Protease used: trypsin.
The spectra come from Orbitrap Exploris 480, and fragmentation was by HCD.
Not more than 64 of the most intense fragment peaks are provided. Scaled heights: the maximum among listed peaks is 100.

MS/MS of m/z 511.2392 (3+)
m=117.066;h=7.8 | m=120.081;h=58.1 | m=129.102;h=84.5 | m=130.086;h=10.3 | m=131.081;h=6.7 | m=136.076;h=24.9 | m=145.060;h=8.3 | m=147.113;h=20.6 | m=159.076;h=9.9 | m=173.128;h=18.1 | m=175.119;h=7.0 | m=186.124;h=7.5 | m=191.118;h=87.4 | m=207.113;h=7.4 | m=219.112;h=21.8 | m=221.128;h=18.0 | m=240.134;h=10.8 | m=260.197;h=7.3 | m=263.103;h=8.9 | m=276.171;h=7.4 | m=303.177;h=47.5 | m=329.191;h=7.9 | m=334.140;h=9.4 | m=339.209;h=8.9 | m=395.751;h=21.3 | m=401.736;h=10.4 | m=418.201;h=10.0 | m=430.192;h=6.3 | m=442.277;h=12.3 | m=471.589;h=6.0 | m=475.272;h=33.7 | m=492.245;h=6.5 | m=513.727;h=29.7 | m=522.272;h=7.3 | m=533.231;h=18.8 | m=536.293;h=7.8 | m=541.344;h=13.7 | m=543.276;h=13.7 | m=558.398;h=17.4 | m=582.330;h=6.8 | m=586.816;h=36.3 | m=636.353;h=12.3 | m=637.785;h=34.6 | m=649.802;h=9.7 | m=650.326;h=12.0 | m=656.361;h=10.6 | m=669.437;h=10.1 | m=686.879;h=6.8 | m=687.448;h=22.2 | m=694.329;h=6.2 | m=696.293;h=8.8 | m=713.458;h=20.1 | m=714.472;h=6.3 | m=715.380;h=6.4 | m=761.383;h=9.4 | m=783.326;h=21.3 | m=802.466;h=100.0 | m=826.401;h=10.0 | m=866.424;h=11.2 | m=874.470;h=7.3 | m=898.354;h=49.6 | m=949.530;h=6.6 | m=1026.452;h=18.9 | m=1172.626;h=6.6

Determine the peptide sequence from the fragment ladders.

Taking the precursor at m/z 511.2392 with its charge of 3+, we get a neutral mass of 1530.696 Da.

y series, C-terminal end first, starting from the mass of water plus a proton (19.018):
y1 175.119: +156.101 = R
y2 303.177: +128.058 = Q
y3 418.201: +115.024 = D
y4 533.231: +115.030 = D
y5 696.293: +163.062 = Y
y6 783.326: +87.033 = S
y7 898.354: +115.028 = D
y8 1026.452: +128.098 = K
From the end of the y ladder to the whole peptide (MH+): 505.25 = an unassigned stretch

Combined: [505.25]KDSYDDQR. These steps give only the mass of each gap.

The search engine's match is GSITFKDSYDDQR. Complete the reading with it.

- GSITF: calculated 505.254, observed 505.25
Calculated mass 1530.695 Da; observed 1530.696 Da.

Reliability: secure, 99%
Assigned peaks: 175.119 = y1; 303.177 = y2; 418.201 = y3; 533.231 = y4; 696.293 = y5; 783.326 = y6; 898.354 = y7; 1026.452 = y8; 513.727 = y8 2+; 637.785 = y10 2+; 694.329 = y11 2+; 145.060 = b2; 240.134 = b3-H2O; 117.066 = a2; 492.245 = internal TFKD; 120.081 = immonium F; 136.076 = immonium Y